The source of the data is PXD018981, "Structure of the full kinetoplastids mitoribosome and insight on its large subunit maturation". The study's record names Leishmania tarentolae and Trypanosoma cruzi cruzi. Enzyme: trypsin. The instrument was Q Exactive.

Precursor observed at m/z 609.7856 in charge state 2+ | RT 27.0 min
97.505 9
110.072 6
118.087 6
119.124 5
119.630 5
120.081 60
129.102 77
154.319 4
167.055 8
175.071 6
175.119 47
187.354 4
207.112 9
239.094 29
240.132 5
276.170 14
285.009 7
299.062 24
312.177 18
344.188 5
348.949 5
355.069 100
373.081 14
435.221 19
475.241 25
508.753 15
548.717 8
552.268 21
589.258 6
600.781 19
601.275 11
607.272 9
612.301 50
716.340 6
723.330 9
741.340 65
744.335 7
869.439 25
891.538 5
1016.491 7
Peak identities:
- 110.072: Imm-H
- 120.081: Imm-F
- 175.071: a2+
- 175.119: y1+
- 276.170: int(FK)
- 312.177: y2+
- 435.221: y6++
- 475.241: y3+
- 508.753: y7++
- 552.268: y8++
- 589.258: b5-H2O+
- 600.781: precursor-H2O++
- 601.275: precursor-NH3++
- 607.272: b5+
- 612.301: y4+
- 723.330: y5-H2O+
- 741.340: y5+
- 744.335: b6+
- 869.439: y6+
- 1016.491: y7+
Call: DSFKEHYHR 99%
Mass error: -0.9 ppm
Intensity explained: 57%
Bond coverage: 8 of 8
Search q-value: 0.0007
Residues the ladder does not order: none